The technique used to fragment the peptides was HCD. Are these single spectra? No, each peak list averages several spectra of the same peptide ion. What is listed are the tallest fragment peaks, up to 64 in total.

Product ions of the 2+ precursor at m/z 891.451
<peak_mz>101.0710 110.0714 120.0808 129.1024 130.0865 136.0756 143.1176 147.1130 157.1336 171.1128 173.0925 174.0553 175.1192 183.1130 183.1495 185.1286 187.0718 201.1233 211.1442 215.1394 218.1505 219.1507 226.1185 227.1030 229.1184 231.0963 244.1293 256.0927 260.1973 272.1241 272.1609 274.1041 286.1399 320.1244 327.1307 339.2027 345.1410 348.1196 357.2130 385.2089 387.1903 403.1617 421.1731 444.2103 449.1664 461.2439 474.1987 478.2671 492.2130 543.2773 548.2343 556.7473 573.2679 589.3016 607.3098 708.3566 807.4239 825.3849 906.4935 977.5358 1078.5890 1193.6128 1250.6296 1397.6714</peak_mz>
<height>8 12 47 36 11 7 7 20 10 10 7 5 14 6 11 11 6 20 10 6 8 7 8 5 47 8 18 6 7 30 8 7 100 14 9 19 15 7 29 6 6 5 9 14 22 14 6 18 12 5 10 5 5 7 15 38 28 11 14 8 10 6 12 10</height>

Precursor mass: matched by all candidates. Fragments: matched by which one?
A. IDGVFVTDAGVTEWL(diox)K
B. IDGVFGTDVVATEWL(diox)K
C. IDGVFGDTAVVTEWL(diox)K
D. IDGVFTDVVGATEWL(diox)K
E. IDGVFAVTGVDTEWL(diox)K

Answer: C
b and y ion matches: 10 for A, 12 for B, 14 for C, 9 for D and 9 for E.

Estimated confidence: firm
Labelled peaks: {"286.1399": "b3", "120.0808": "immonium F", "229.1184": "b2", "708.3566": "y5", "129.1024": "y1-18", "272.1241": "internal DGV", "357.2130": "a4", "807.4239": "y6", "147.1130": "y1", "201.1233": "a2", "478.2671": "y3", "607.3098": "y4", "345.1410": "internal GDTA", "461.2439": "y3-17", "320.1244": "internal FGD", "906.4935": "y7", "1250.6296": "y11", "130.0865": "y1-17", "171.1128": "internal AV", "1078.5890": "y9", "421.1731": "internal FGDT", "231.0963": "internal TE", "977.5358": "y8", "272.1609": "internal TAV", "173.0925": "internal TA", "143.1176": "internal AV-28", "589.3016": "b6", "274.1041": "internal GDT", "385.2089": "b4", "387.1903": "internal DTAV", "256.0927": "internal GDT-18", "1193.6128": "y10"}